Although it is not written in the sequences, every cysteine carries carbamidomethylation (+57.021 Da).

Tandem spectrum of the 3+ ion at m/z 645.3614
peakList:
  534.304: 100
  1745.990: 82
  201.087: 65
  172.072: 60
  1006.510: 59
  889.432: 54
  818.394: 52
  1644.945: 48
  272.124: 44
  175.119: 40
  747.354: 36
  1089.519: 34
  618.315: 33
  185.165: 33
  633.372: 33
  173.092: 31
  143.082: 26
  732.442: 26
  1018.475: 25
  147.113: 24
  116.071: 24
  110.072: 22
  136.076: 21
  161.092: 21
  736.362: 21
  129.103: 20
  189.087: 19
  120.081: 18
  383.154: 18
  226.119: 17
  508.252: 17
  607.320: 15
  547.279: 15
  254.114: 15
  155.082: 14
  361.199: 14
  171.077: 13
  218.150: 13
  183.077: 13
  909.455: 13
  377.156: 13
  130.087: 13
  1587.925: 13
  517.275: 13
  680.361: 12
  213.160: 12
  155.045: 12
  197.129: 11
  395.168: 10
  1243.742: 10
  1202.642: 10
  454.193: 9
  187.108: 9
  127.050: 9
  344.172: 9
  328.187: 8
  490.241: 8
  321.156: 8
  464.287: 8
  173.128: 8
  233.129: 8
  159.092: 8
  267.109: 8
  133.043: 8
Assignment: STTGSTRPLTSLVVPVYR 90%
Mods: none; Elemental formula: C85H144N24O27; Mass error: -0.5 ppm; Matched intensity: 34%; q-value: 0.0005; Neutral mass: 1933.062 Da
Labelled peaks:
136.076 immonium Y
161.092 a2
171.077 b2-H2O
175.119 y1
189.087 b2
272.124 b3-H2O
321.156 y2-NH3
517.275 y4-NH3
534.304 y4
633.372 y5
732.442 y6
1202.642 b12
1243.742 y11
1587.925 y14
1644.945 y15
1745.990 y16

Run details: Species in the dataset: Spodoptera frugiperda and Trichoplusia ni. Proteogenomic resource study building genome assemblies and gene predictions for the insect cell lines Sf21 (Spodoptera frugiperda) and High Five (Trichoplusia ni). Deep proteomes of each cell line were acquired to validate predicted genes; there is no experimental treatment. Sample details: strain: Sf21; material: cells; extract: tryptic peptides, high pH reversed-phase prefractionated; method: MaxQuant Andromeda peak list, HCD FTMS. The digesting enzyme was trypsin. Charge deconvolution was applied to those fragments whose charge was readable.